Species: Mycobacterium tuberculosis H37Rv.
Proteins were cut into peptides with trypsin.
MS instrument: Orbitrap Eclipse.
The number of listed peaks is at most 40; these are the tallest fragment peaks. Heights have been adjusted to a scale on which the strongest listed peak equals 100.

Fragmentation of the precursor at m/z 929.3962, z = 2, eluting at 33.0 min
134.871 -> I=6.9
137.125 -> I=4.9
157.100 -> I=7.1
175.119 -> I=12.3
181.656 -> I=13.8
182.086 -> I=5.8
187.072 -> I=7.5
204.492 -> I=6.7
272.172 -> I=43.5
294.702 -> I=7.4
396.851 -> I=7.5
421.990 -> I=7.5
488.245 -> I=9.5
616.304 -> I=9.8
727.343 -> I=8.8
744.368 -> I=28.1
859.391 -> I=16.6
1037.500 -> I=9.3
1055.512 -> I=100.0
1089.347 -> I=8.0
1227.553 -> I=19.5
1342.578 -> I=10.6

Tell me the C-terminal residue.
Arginine, symbol R.

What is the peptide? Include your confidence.
GEQGGSDGDPVDQQSEPR
Match confidence: high

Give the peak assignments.
175.119 -> y1, 272.172 -> y2, 488.245 -> y4, 616.304 -> y5, 744.368 -> y6, 859.391 -> y7, 1055.512 -> y9, 1227.553 -> y11, 1342.578 -> y12, 187.072 -> b2, 727.343 -> y6-NH3, 1037.500 -> y9-H2O

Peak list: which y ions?
y1, y2, y4, y5, y6, y7, y9, y11 and y12.

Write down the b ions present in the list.
b2.

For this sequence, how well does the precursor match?
Using the theoretical m/z of 929.3959, one obtains an error of +0.3 ppm.